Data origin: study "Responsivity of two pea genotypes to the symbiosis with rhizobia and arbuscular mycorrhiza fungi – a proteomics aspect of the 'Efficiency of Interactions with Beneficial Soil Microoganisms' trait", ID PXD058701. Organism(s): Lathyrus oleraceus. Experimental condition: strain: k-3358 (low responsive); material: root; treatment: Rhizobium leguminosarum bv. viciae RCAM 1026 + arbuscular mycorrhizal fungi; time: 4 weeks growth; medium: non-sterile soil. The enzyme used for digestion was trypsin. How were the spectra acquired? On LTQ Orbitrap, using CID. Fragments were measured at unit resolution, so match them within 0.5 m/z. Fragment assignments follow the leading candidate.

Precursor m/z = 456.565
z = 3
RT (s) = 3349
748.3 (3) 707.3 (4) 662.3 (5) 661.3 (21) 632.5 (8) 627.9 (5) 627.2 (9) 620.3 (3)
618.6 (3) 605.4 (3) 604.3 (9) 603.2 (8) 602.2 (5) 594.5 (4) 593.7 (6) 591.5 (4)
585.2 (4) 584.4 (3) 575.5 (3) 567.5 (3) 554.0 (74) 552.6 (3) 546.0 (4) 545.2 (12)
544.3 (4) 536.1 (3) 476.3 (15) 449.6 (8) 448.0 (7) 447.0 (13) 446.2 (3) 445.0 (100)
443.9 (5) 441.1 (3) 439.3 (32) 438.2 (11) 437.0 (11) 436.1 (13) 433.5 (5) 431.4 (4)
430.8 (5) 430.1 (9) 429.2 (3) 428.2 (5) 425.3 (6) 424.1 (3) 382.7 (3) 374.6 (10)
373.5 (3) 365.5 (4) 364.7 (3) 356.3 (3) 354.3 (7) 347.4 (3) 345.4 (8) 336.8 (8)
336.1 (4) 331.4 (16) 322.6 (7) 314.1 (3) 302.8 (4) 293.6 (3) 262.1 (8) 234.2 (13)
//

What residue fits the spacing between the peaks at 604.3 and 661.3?
Gap: 57.0 | Match: glycine (G) | Residue mass: 57.0

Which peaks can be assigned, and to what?
476.3 y4; 604.3 y5 +Q; 661.3 y6 +G; 331.4 y6(2+); 748.3 y7 +S; 374.6 y7(2+); 554.0 y10(2+) +KET; 627.2 y11(2+) +F; 262.1 b2 +NF; 620.3 b5 +KET; 707.3 b6 +S; 447.0 b8(2+) +GQ; 345.4 b6-H2O(2+); 234.2 a2; 605.4 y5+i; 662.3 y6+i

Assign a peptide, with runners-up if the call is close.
NFKETSGQETVK
Probability correct: 99%
Competing matches: none found

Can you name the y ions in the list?
y4, y5, y6, y7, y10 and y11.

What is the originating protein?
Proteasome subunit alpha type (KIW84_043071, A0A9D5AU69, Pisum sativum), residues 177 to 188.

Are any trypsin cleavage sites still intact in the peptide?
n = 1; after K3.

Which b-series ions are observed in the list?
b2, b5, b6 and b8.